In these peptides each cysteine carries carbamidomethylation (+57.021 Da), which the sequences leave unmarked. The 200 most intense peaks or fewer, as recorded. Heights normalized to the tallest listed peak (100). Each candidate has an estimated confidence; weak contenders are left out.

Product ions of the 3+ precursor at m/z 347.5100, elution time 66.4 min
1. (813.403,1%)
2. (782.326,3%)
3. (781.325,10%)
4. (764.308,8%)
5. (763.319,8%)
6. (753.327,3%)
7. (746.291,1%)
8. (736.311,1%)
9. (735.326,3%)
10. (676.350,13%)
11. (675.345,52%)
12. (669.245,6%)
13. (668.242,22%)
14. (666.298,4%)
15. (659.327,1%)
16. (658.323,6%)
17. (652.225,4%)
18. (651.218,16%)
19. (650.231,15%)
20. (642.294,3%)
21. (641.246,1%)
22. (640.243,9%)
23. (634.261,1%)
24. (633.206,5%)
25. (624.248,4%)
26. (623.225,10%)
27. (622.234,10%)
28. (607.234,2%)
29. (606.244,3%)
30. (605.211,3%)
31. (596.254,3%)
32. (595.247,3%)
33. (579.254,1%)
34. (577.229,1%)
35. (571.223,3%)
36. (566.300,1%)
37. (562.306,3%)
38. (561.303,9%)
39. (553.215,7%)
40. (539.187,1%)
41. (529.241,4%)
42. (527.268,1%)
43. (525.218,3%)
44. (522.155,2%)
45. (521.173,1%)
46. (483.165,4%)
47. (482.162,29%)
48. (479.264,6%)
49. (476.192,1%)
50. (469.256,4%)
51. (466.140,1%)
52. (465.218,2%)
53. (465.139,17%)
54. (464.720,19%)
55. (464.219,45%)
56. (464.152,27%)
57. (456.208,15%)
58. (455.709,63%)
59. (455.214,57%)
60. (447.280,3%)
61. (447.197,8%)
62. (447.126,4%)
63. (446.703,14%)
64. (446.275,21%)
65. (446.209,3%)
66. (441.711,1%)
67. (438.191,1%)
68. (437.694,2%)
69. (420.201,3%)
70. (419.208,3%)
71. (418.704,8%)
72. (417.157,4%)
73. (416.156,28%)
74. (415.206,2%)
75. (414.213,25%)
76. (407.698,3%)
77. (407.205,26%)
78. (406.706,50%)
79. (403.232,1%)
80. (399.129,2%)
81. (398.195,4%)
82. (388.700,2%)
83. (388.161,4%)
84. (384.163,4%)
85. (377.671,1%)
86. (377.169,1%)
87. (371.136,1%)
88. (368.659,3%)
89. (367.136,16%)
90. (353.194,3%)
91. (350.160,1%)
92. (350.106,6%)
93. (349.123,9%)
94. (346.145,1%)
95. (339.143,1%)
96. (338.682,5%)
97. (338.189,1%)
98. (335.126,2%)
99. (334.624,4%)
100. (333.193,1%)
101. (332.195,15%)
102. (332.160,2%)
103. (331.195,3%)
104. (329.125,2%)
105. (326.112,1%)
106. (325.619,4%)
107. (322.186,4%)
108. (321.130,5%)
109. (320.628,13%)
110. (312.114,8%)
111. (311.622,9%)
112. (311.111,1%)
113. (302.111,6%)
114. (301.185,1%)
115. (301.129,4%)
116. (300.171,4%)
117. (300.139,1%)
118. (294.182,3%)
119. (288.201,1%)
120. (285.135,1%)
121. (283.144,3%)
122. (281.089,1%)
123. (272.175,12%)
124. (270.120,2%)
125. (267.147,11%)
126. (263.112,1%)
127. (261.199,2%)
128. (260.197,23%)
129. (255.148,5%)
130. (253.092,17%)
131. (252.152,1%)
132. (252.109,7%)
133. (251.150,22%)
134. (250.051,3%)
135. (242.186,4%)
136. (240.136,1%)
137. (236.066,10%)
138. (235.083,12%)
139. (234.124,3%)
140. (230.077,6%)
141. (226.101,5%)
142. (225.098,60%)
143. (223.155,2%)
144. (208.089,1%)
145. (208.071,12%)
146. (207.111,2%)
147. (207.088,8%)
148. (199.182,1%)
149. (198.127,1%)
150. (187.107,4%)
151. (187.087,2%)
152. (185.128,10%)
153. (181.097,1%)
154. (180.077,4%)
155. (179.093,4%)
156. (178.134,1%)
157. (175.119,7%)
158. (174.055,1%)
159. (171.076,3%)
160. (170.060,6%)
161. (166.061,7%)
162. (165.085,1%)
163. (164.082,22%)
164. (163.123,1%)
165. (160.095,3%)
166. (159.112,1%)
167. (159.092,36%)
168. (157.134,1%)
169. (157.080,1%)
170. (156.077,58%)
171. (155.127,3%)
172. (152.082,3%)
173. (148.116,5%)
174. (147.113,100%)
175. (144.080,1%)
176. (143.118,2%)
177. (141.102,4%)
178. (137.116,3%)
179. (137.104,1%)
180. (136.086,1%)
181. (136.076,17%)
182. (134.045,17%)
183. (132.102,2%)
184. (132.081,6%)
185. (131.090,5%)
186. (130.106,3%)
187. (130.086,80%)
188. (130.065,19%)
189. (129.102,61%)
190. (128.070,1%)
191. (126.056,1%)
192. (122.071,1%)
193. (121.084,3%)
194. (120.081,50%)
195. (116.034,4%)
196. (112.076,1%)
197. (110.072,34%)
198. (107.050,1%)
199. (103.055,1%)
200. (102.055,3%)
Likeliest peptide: LN[+0.9840]HNDWIK (99%)
Modified residues: deamidation on N2 | Matched intensity: 48% | Backbone bonds with an ion: 7 of 7 | Protein match: V-type proton ATPase subunit C 1 (ATP6V1C1, P21283) | Organism: Homo sapiens
Labelled peaks: immonium H at 110.072, y1-H2O at 129.102, y1-NH3 at 130.086, y1-H2O isotope at 130.106, y1-NH3 isotope at 131.090, y1 at 147.113, y1 isotope at 148.116, immonium W at 159.092, immonium W isotope at 160.095, y2-H2O at 242.186, y2 at 260.197, y2 isotope at 261.199, N[+0.9840]HN internal at 367.136, y6-NH3++ at 398.195, y6++ at 406.706, y6++ isotope at 407.205, NDW internal at 416.156, NDW internal isotope at 417.157, y3 at 446.275, y7-H2O++ at 455.214, y7-NH3++ at 455.709, y7-NH3++ isotope at 456.208, y7++ at 464.219, y7++ isotope at 464.720, y7++ 2nd isotope at 465.218, N[+0.9840]HND internal at 482.162, N[+0.9840]HND internal isotope at 483.165, NDWI internal at 529.241, HNDW internal at 553.215, y4 at 561.303, y4 isotope at 562.306, b5 at 595.247, y5-NH3 at 658.323, y5-NH3 isotope at 659.327, y5 at 675.345, y5 isotope at 676.350, a6 at 753.327, b6-H2O at 763.319, b6 at 781.325, b6 isotope at 782.326

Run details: Taxonomy: Homo sapiens. FFPE tissue protein extraction, FASP digestion, Super-SILAC heavy standard spike-in, SAX fractionation into six fractions, LC-MS/MS on Q Exactive. The sample was digested using trypsin. Fragmentation technique: HCD.